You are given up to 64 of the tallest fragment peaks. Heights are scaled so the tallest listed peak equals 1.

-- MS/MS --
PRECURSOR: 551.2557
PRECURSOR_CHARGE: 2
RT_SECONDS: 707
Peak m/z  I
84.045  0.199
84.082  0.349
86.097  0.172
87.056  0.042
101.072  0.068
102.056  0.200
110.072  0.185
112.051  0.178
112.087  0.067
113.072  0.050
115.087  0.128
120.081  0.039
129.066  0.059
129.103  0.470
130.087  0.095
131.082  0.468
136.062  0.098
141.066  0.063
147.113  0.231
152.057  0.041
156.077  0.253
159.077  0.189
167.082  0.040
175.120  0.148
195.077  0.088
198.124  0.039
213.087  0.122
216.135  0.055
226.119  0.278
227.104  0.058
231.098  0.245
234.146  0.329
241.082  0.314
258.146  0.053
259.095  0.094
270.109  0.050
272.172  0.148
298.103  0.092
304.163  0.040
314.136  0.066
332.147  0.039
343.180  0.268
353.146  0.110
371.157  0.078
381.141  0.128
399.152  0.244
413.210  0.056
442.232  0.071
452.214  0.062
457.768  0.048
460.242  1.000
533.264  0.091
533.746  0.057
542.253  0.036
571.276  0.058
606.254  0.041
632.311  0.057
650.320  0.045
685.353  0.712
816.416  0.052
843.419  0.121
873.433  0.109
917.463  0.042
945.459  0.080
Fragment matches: 84.05 = imm(E-H2O), 84.08 = imm(K-NH3), 101.07 = imm(Q), 102.06 = a1, 129.10 = y1-H2O, 130.09 = y1-NH3, 131.08 = internal GT-CO, 141.07 = internal GT-H2O, 147.11 = y1, 159.08 = internal GT, 198.12 = internal PQ-CO, 216.14 = y2-H2O, 226.12 = internal PQ, 227.10 = internal PE, 231.10 = a2, 234.15 = y2, 241.08 = b2-H2O, 259.10 = b2, 298.10 = b3-H2O, 314.14 = internal PES, 343.18 = y6^2, 399.15 = b4-H2O, 413.21 = y8-H2O^2, 442.23 = y4-H2O, 452.21 = internal PQPE, 460.24 = y4, 542.25 = p-H2O^2, 571.28 = y5-NH3, 685.35 = y6, 843.42 = y8
Top hit: EEGTPQPESK, almost certain, 99%
Formula: C45H72N12O20 | Calculated mass: 1100.4986 Da | Explained intensity: 69% | Bonds covered: 5 of 9 | Protein: AT-rich interactive domain-containing protein 1B (ARID1B, Q8NFD5) | Location: 1104-1113 | Protein's organism: Homo sapiens | Order taken from the database: G3-T4, P5-Q6, P7-E8

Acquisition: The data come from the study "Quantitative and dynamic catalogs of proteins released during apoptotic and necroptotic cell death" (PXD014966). Sampled organism(s): Homo sapiens. The study maps proteins released by human myeloid cells undergoing TNF-induced apoptosis or necroptosis using label-free proteomics in time-course experiments. These runs are total proteomes of cells treated with vehicle, a caspase inhibitor, or TNF plus a SMAC mimetic for 1 to 7 hours. Sample details: treatment: vehicle (DMSO); time: 7 h; method: label-free. The enzyme used for digestion was trypsin. Fragmentation by HCD.